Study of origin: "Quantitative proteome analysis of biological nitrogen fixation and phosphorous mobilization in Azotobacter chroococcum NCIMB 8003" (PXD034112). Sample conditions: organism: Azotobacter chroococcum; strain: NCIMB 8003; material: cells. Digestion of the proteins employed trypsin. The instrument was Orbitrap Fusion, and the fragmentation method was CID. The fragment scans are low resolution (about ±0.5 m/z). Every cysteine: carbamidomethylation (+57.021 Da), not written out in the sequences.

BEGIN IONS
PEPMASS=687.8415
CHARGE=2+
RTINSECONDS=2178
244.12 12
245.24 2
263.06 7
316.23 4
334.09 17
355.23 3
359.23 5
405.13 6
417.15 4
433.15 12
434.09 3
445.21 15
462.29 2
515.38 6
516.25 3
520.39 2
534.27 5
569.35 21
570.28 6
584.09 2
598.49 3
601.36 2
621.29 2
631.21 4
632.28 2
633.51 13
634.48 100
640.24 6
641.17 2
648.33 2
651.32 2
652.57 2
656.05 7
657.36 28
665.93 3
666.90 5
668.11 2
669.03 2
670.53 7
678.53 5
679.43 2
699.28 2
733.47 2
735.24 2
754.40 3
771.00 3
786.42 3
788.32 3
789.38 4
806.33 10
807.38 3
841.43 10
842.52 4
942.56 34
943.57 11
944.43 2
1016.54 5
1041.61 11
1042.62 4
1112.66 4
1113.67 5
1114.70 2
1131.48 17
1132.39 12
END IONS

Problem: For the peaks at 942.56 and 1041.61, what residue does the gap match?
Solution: The interval measures 99.05 and matches valine (V), residue mass 99.07.

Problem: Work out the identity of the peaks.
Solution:
y2: 244.12
b2: 263.06
b3-18: 316.23
b3: 334.09
y3: 359.23
a4: 405.13
b4: 433.15
b4+i: 434.09
b5: 534.27
y5: 569.35
y5+i: 570.28
b6: 621.29
b7: 735.24
y7: 754.40
b8-18: 788.32
b8-17: 789.38
b8: 806.33
b8+i: 807.38
y8: 841.43
y8+i: 842.52
y9: 942.56
y9+i: 943.57
b10: 1016.54
y10: 1041.61
y10+i: 1042.62
y11: 1112.66
b11: 1131.48
b11+i: 1132.39

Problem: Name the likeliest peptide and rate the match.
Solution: M(ox)DAVTSNAPIDPK
Posterior probability: 0.99

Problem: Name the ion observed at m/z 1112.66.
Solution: m/z 1112.66 = y11; the last 11 residues (AVTSNAPIDPK), charge 1+.